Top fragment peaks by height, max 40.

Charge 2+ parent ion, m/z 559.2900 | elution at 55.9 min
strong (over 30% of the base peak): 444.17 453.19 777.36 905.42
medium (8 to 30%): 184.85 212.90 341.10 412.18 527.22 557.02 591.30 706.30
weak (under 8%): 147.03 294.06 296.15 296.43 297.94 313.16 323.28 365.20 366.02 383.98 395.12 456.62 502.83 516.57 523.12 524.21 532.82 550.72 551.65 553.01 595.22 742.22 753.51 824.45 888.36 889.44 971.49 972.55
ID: IVQADPEAFK
Confidence: high
Formula: C51H80N12O16
Theoretical neutral mass: 1116.5815 Da
Error: -14.4 ppm
Matched intensity: 81%
Bond coverage: 8 of 9
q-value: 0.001
Species: Desulfobacula toluolica
Neutral mass: 1116.565 Da
Fragment assignments:
- 147.03: y1
- 294.06: y2
- 365.20: y3
- 591.30: y5
- 296.15: y5 2+
- 706.30: y6
- 777.36: y7
- 905.42: y8
- 453.19: y8 2+
- 502.83: y9 2+
- 341.10: b3
- 412.18: b4
- 527.22: b5
- 824.45: b8
- 971.49: b9
- 888.36: y8-NH3
- 444.17: y8-H2O 2+
- 313.16: a3
- 366.02: y3 iso1
- 889.44: y8-NH3 iso1
- 972.55: b9 iso1

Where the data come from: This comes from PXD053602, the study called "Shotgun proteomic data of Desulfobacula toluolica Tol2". Organism of origin: Desulfobacula toluolica Tol2. Conditions of this sample: strain: Tol2; material: cells. Protein digestion was performed with trypsin. Recorded on Bruker Daltonics amaZon series. The fragment scans are low resolution (about ±0.5 m/z).